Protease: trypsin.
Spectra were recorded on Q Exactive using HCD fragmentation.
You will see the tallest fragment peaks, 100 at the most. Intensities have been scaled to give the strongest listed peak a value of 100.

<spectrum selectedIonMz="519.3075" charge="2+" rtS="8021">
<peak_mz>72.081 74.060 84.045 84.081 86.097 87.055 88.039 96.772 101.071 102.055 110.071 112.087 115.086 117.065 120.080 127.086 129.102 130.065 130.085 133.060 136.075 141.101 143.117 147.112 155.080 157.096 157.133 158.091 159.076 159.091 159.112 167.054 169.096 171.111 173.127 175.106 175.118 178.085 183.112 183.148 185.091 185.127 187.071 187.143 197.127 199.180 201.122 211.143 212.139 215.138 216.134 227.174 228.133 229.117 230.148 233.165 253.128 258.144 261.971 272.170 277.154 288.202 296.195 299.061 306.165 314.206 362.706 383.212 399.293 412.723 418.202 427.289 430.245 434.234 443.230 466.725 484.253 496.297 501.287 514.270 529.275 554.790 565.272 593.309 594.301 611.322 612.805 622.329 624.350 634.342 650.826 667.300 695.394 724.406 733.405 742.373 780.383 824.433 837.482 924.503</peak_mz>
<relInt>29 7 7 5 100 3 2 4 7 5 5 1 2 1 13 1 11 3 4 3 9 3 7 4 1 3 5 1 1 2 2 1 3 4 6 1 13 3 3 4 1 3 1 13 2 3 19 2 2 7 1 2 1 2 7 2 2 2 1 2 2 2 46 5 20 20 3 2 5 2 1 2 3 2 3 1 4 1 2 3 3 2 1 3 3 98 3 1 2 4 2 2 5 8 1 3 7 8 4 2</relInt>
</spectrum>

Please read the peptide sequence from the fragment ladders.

The precursor ion at m/z 519.3075 carries charge 2+, so its neutral mass is 1036.600 Da.

Reading from the C-terminal end, the y series starts at water plus a proton (19.018):
y1 175.118: +156.100 = R
y2 272.170: +97.052 = P
y4 443.230: +171.060 = a gap that fits G + N (order open)
y5 514.270: +71.040 = A
y6 611.322: +97.052 = P
y7 724.406: +113.084 = L/I
y8 837.482: +113.076 = L/I
Intact peptide (MH+) less the final y ion: 200.13 = a gap that fits L/I + S, or T + V (order open)

b series, read from the N-terminus, beginning at a proton (1.007):
b2 201.122: +200.115 = a gap that fits L/I + S, or T + V (order open)
b3 314.206: +113.084 = L/I
b4 427.289: +113.083 = L/I

Result: [gap 200.115]LLPA[gap 171.060]PR, incomplete where a mass is shown. Any L could be I.

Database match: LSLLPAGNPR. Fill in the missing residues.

Gap 200.115 -> LS (200.116)
Gap 171.060 -> GN (171.064)
Total: 1036.603 Da calculated, 1036.600 Da from the precursor.

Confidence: confident, 99%
Peaks accounted for:
86.10 imm L/I
87.06 imm N
112.09 imm R-NH3
141.10 int(PA-CO)
158.09 y1-NH3
169.10 int(PA)
173.13 a2
175.12 y1
183.11 b2-H2O
183.15 int(LP-CO)
199.18 int(LL-CO)
201.12 b2
211.14 int(LP)
227.17 int(LL)
272.17 y2
296.20 b3-H2O
306.17 y6 2+
314.21 b3
362.71 y7 2+
399.29 a4
427.29 b4
443.23 y4
514.27 y5
594.30 y6-NH3
611.32 y6
724.41 y7
837.48 y8